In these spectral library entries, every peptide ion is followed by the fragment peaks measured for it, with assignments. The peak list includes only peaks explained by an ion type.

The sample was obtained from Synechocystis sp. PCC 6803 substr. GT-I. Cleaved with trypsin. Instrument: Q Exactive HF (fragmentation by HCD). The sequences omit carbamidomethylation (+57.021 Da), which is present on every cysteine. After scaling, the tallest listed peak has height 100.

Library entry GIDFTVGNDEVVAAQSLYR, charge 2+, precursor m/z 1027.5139
• [143.118,6] a2
• [175.119,6] y1
• [286.140,19] b3
• [338.182,6] y2
• [346.140,9] int(DFT-18)
• [364.150,5] int(DFT)
• [516.246,8] b5-18
• [534.256,8] b5
• [538.299,11] y4
• [615.314,11] b6-18
• [666.357,13] y5
• [737.394,21] y6
• [808.431,39] y7
• [907.500,36] y8
• [1006.568,16] y9
• [1135.609,17] y10
• [1250.644,22] y11
• [1364.681,19] y12
• [1404.679,6] y13-17
• [1421.702,100] y13
• [1520.771,30] y14
• [1621.818,17] y15
Reliability: confident

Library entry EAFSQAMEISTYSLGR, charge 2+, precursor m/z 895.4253
• [136.076,7] imm(Y)
• [173.092,12] a2
• [175.119,7] y1
• [183.077,9] b2-18
• [201.087,41] b2
• [207.113,7] int(FS-28)
• [216.098,15] int(SQ)
• [232.141,17] y2
• [235.108,9] int(FS)
• [287.135,9] int(SQA)
• [330.145,14] b3-18
• [345.225,7] y3
• [348.156,15] b3
• [363.166,9] int(FSQ)
• [417.176,13] b4-18
• [432.257,25] y4
• [434.203,12] int(AFSQ)
• [435.185,6] b4
• [545.236,13] b5-18
• [595.320,15] y5
• [616.273,28] b6-18
• [634.284,12] b6
• [696.368,23] y6
• [783.400,95] y7
• [1025.527,72] y9
• [1156.570,100] y10
• [1227.604,100] y11
• [1338.642,10] y12-17
• [1355.663,26] y12
• [1442.695,39] y13
Reliability: confident

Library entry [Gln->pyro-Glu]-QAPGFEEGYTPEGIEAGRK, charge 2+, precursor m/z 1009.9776
• [155.081,4] a2
• [277.118,4] int(FE)
• [280.129,4] b3
• [302.150,6] int(PGF)
• [337.150,13] b4
• [360.235,10] y3
• [431.192,39] int(PGFE)
• [431.272,16] y4
• [456.224,16] a5
• [484.219,18] b5
• [560.235,33] int(PGFEE)
• [560.313,20] y5
• [613.261,10] b6
• [617.256,26] int(PGFEEG)
• [639.327,4] y12(2+)
• [673.398,4] y6
• [703.848,5] y13(2+)
• [730.420,19] y7
• [742.304,4] b7
• [768.370,4] y14(2+)
• [799.325,9] b8
• [909.936,8] y17-18(2+)
• [910.436,11] y17-17(2+)
• [918.941,59] y17(2+)
• [956.516,100] y9
• [1000.971,11] prec-18(2+)
• [1057.563,45] y10
• [1063.437,6] b10
• [1220.627,13] y11
• [1277.649,42] y12
• [1406.693,22] y13
• [1535.733,15] y14
Reliability: confident

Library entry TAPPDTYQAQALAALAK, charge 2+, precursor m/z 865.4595
• [129.102,2] y1-18
• [130.086,1] y1-17
• [145.097,2] a2
• [147.113,4] y1
• [173.092,2] b2
• [218.150,8] y2
• [310.140,4] int(PPD)
• [331.233,3] y3
• [402.271,3] y4
• [411.187,2] int(PPDT)
• [473.308,2] y5
• [574.250,1] int(PPDTY)
• [586.395,1] y6
• [657.428,2] y7
• [702.308,2] int(PPDTYQ)
• [721.884,1] y14-18(2+)
• [730.891,4] y14(2+)
• [770.411,3] y15-18(2+)
• [770.912,4] y15-17(2+)
• [779.417,100] y15(2+)
• [785.490,2] y8
• [856.526,4] y9
• [984.584,3] y10
• [1147.650,2] y11
• [1248.696,2] y12
• [1363.711,1] y13
• [1460.775,7] y14
• [1557.821,1] y15
Reliability: confident